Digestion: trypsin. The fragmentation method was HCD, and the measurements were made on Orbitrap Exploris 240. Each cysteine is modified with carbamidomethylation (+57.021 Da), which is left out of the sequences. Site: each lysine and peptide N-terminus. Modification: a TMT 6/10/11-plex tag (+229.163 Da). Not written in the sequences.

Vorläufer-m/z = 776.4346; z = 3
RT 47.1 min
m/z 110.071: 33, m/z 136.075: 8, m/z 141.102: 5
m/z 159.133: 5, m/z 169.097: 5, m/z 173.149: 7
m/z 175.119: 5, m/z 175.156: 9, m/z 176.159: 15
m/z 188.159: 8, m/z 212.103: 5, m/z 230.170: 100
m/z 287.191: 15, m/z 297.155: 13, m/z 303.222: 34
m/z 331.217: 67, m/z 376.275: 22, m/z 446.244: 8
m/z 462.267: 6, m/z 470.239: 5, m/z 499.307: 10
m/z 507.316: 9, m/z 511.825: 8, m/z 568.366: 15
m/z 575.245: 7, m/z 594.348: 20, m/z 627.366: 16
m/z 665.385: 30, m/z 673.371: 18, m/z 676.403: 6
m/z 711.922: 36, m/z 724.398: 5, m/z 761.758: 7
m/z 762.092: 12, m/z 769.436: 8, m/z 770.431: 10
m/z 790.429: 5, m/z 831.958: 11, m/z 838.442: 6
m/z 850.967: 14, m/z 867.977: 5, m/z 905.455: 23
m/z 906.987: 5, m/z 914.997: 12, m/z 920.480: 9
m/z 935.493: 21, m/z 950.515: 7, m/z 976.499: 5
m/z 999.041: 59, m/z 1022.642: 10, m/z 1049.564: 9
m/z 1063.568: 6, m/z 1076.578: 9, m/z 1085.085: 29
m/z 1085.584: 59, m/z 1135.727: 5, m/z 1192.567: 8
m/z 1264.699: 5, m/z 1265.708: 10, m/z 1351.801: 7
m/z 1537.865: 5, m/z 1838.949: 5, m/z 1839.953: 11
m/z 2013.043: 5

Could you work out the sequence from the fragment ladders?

For the precursor at m/z 776.4346 in charge state 3+, the neutral mass is 2326.282 Da.

y series (read from the C-terminus; start 19.018, water plus a proton):
y1 376.275: +357.257 = K(+229.16)
y2 507.316: +131.041 = M
y3 594.348: +87.032 = S
y4 665.385: +71.037 = A
y5 1022.642: +357.257 = K(+229.16)
y6 1135.727: +113.085 = L/I
y8 1351.801: +216.074 = tentatively D + T, or E + S, order unknown
y(n) 1537.865: +186.064 = tentatively W, or A + D, or E + G, order unknown
Remaining mass between the last y ion and MH+: 789.42 = an unread stretch

From the N-terminus, the b series, with one proton (1.007) as its origin:
b1 331.217: +330.210 = T with the terminal +229.16
b3 499.307: +168.090 = tentatively A + P, order unknown
b4 627.366: +128.059 = Q
b5 790.429: +163.063 = Y
b6 905.455: +115.026 = D
b7 976.499: +71.044 = A
b9 1192.567: +216.068 = tentatively D + T, or E + S, order unknown

Together the steps give T[gap 168.090]QYDA[gap 216.068]LKASMK, with each open stretch written as its mass. Read L as L or I.

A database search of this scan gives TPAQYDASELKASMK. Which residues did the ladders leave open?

168.090 = PA (calculated 168.090)
216.068 = SE (calculated 216.075)
Total: 2326.281 Da calculated, 2326.282 Da from the precursor.

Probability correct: 0.99
Annotated peaks: 136.075 imm Y | 141.102 PA-CO internal | 169.097 PA internal | 230.170 intact tag | 297.155 PAQ internal | 303.222 a1 | 331.217 b1 | 376.275 y1 | 499.307 b3 | 507.316 y2 | 511.825 y5²⁺ | 568.366 y6²⁺ | 575.245 PAQYD internal | 594.348 y3 | 627.366 b4 | 665.385 y4 | 676.403 y8²⁺ | 711.922 y9²⁺ | 769.436 y10²⁺ | 770.431 precursor-H2O³⁺ | 790.429 b5 | 831.958 b11²⁺ | 850.967 y11²⁺ | 905.455 b6 | 914.997 y12²⁺ | 950.515 y13²⁺ | 976.499 b7 | 999.041 y14²⁺ | 1022.642 y5 | 1135.727 y6 | 1192.567 b9 | 1351.801 y8 | 1537.865 y10